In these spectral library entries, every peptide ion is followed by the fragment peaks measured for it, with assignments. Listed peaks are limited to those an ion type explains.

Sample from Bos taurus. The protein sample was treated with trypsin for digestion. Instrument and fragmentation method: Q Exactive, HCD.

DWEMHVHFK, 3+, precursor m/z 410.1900
| 147.113 | 46 | y1,
| 159.092 | 18 | W immonium,
| 274.119 | 100 | a2,
| 284.104 | 17 | b2-H2O,
| 294.181 | 31 | y2,
| 302.112 | 15 | b2,
| 334.187 | 44 | y5²⁺,
| 431.240 | 27 | y3,
| 455.223 | 89 | y7-H2O²⁺,
| 464.227 | 21 | y7²⁺,
| 530.309 | 30 | y4,
| 667.366 | 11 | y5
Estimated confidence: very strong, 99%